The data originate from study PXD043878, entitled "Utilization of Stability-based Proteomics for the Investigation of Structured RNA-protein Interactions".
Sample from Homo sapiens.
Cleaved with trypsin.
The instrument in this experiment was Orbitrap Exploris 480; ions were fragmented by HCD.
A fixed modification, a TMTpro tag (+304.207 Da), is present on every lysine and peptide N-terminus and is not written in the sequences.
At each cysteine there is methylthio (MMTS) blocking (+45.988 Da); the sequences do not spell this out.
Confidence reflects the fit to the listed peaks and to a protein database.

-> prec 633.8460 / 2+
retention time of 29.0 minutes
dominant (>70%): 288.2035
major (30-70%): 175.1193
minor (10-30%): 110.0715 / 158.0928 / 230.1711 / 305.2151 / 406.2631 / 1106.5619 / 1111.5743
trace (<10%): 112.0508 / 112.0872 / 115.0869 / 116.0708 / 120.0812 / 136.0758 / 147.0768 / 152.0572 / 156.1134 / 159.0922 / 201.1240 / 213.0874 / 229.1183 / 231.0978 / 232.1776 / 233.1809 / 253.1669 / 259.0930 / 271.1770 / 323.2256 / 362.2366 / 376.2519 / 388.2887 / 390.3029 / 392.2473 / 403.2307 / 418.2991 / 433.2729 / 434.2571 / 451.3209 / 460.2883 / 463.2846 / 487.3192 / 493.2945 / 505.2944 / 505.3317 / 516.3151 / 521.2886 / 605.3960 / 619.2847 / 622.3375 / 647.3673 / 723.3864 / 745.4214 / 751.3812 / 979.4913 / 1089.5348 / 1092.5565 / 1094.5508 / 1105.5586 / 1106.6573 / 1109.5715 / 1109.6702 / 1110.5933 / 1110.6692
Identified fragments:
175.1193,y1 +R
288.2035,y2 +I
403.2307,y3 +D
516.3151,y4 +L
392.2473,b1 +S
493.2945,b2 +T
622.3375,b3 +E
751.3812,b4 +E
979.4913,b6 +LD
158.0928,y1-NH3
271.1770,y2-NH3
723.3864,a4
201.1240,LD-CO internal
213.0874,TE-H2O internal
229.1183,LD internal
231.0978,TE internal
259.0930,EE internal
112.0872,immonium R-NH3
305.2151,whole tag
Candidate: STEELDIR, probability 99%
Formula: C47[13C]7H92N12[15N]2O20 | Precursor mass error: -1.1 ppm | Explained intensity: 52% | Protein: E3 ubiquitin-protein ligase BRE1A (RNF20, Q5VTR2) | Peptide ends: one end was not made by the enzyme